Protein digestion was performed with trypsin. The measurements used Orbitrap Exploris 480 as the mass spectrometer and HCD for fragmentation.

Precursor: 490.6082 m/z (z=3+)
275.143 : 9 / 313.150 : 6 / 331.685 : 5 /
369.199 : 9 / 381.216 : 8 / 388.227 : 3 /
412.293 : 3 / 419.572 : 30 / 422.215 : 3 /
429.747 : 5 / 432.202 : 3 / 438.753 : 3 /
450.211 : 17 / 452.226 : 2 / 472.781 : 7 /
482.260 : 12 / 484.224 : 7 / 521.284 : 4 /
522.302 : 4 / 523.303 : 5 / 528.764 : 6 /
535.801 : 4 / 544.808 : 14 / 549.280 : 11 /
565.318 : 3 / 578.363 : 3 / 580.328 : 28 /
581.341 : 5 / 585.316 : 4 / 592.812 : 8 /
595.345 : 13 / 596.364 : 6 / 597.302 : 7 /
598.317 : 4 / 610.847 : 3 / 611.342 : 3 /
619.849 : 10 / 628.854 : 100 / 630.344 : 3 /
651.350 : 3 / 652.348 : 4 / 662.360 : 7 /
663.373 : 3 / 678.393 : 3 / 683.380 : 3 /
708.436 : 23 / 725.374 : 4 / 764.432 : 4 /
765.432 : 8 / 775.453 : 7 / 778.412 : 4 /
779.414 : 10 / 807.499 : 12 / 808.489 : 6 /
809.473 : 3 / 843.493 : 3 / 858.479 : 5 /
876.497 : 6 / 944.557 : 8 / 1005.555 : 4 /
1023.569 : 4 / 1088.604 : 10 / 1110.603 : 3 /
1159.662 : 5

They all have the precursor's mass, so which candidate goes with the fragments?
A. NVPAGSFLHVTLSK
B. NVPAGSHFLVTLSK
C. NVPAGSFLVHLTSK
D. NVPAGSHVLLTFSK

D fits best.

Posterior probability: 99%
Ion assignments:
PAGS internal: 313.15
y3: 381.22
y12³⁺: 419.57
PAGSH internal: 450.21
y8²⁺: 472.78
y4: 482.26
y10-H2O²⁺: 535.80
y10²⁺: 544.81
PAGSHV internal: 549.28
y11²⁺: 580.33
y5: 595.35
y12-H2O²⁺: 619.85
y12²⁺: 628.85
b13²⁺: 662.36
y13²⁺: 678.39
y6: 708.44
y7: 807.50
y8: 944.56
y10: 1088.60
y11: 1159.66
Likely co-fragmented peptide: KVALPSFQLDGHR (3+), giving y3 369.20, b4 412.29, y4 484.22, y6 725.37